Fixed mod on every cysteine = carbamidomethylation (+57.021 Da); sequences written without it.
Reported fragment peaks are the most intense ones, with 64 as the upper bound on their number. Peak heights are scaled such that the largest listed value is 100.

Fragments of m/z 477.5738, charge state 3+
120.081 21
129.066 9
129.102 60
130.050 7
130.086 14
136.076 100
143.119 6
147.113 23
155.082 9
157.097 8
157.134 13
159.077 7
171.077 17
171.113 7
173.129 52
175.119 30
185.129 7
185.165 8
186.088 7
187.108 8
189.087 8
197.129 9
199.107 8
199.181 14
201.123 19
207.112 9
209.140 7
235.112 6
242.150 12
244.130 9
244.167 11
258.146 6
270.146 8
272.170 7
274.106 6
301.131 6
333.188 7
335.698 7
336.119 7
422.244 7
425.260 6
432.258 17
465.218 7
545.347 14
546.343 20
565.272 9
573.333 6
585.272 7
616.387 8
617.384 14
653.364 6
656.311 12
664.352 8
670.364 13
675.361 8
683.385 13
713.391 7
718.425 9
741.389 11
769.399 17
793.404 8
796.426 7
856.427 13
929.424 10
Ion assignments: 175.119 -> y1+ +R, 585.272 -> y5+, 656.311 -> y6+ +A, 769.399 -> y7+ +L, 929.424 -> y8+ +C, 465.218 -> y8++, 565.272 -> y10++ +SL, 201.123 -> b2+ +TV, 173.129 -> a2+
Match: TVTSLCLASHGER
P(correct): 99%
Alternatives: nothing close
Error: +0.8 ppm | Backbone bonds with an ion: 7 of 12 | Residues whose order the peaks leave open: T1-V2, S4-L5, S9-E12

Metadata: Species sampled: Sporothrix sp. Protein digestion was performed with trypsin. Instrument: Orbitrap Exploris 480, HCD.